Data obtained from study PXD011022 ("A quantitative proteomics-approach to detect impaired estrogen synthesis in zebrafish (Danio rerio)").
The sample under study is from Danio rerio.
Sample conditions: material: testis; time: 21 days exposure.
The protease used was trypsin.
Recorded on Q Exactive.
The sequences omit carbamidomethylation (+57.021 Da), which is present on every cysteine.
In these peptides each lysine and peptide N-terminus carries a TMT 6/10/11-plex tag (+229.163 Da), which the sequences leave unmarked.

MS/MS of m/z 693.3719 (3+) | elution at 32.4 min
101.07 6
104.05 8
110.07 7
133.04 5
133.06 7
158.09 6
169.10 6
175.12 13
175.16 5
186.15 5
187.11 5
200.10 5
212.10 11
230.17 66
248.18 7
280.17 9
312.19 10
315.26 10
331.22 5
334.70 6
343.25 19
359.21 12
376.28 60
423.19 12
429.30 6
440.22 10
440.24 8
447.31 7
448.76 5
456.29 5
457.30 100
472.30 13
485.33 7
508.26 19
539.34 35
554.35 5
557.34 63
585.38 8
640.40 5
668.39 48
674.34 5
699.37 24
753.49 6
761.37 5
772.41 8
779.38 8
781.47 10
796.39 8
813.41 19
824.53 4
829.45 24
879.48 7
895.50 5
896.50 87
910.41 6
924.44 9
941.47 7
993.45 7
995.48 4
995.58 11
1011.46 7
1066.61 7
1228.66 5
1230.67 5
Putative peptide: LNPNIDVAAQNCYK [confident]
Mods: only the fixed ones
Theoretical neutral mass: 2077.1032 Da
Precursor mass error: -4.5 ppm
Explained intensity: 63%
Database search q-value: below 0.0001
Order not shown by the fragments: none
Peak assignments:
101.07 6 immonium Q
104.05 8 ?
110.07 7 ?
133.04 5 immonium C(cam)
133.06 7 ?
158.09 6 ?
169.10 6 ?
175.12 13 ?
175.16 5 ?
186.15 5 ?
187.11 5 ?
200.10 5 int AQ
212.10 11 int NP
230.17 66 intact tag
248.18 7 ?
280.17 9 ?
312.19 10 ?
315.26 10 a1
331.22 5 ?
334.70 6 ?
343.25 19 b1
359.21 12 ?
376.28 60 y1
423.19 12 ?
429.30 6 a2
440.22 10 int PNID
440.24 8 ?
447.31 7 ?
448.76 5 ?
456.29 5 ?
457.30 100 b2
472.30 13 ?
485.33 7 ?
508.26 19 ?
539.34 35 y2
554.35 5 b3
557.34 63 ?
585.38 8 ?
640.40 5 a4
668.39 48 b4
674.34 5 ?
699.37 24 y3
753.49 6 a5
761.37 5 ?
772.41 8 ?
779.38 8 ?
781.47 10 b5
796.39 8 y4-NH3
813.41 19 y4
824.53 4 ?
829.45 24 ?
879.48 7 b6-NH3
895.50 5 ?
896.50 87 b6
910.41 6 ?
924.44 9 y5-NH3
941.47 7 y5
993.45 7 ?
995.48 4 y6-NH3
995.58 11 b7
1011.46 7 ?
1066.61 7 b8
1228.66 5 ?
1230.67 5 ?